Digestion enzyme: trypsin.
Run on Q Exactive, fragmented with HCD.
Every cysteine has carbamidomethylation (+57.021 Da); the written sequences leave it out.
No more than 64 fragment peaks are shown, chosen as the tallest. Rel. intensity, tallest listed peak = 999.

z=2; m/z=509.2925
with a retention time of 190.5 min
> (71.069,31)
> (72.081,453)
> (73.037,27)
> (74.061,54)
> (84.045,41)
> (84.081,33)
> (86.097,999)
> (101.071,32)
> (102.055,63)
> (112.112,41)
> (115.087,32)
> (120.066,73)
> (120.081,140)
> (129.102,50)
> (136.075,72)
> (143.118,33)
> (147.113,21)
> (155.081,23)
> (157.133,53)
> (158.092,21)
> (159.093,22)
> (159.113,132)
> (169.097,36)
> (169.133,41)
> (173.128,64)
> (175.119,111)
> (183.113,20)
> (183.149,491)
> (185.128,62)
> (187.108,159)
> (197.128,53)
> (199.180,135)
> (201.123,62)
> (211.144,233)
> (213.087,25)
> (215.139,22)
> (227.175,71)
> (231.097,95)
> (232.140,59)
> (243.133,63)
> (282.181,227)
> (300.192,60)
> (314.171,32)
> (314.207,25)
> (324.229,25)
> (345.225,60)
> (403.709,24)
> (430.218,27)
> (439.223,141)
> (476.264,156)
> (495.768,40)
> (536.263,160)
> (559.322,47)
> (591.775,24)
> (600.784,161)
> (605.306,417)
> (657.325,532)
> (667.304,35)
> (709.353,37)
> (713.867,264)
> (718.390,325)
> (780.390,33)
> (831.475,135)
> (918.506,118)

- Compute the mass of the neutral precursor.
  The neutral mass is 1016.570 Da, from (m/z − 1.00728) × 2.

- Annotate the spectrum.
  72.081,imm. V
84.045,imm. E-H2O
86.097,imm. L/I
102.055,imm. E
158.092,y1-NH3
159.113,a2
169.097,b2-H2O
173.128,int SL-CO
175.119,y1
183.113,int SL-H2O
187.108,b2
199.180,int LL-CO
201.123,int SL
215.139,int LE-CO
227.175,int LL
232.140,y2
243.133,int LE
282.181,b3-H2O
300.192,b3
314.207,int SLL
345.225,y3
476.264,y4
605.306,y5
718.390,y6
831.475,y7
918.506,y8

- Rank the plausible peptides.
  1. VSLLEMIGR - 99%